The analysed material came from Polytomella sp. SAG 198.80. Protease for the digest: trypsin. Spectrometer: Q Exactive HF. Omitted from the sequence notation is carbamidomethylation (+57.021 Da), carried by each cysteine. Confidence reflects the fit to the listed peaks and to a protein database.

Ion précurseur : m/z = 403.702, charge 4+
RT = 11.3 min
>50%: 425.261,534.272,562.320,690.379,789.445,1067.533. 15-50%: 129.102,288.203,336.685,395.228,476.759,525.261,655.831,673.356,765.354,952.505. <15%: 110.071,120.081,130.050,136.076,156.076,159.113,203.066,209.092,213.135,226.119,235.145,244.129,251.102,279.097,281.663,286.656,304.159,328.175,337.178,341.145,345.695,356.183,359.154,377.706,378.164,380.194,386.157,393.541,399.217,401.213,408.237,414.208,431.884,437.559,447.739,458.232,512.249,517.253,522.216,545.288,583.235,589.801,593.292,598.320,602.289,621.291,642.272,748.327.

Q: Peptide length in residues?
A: The peptide has 13 residues.

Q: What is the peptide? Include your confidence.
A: DSVDKDYVQHHIR
Conf.: high
Runners-up: nothing close

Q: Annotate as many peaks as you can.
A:
- 562.320: y4
- 690.379: y5
- 534.272: y8++
- 425.261: y3
- 1067.533: y8
- 789.445: y6
- 655.831: y10++
- 952.505: y7
- 476.759: y7++
- 288.203: y2
- 673.356: y5-NH3
- 395.228: y6++
- 525.261: y8-H2O++
- 437.559: y10+++
- 598.320: y9++
- 281.663: y4++
- 399.217: y9+++
- 110.071: immonium H
- 337.178: y5-NH3++
- 136.076: immonium Y
- 359.154: internal-DKD
- 251.102: internal-DY-CO
- 213.135: y3++
- 545.288: y4-NH3
- 279.097: internal-DY
- 408.237: y3-NH3
- 244.129: internal-DK
- 589.801: y9-NH3++
- 642.272: b6-H2O
- 522.216: internal-DKDY
- 345.695: y5++
- 378.164: internal-DYV
- 203.066: b2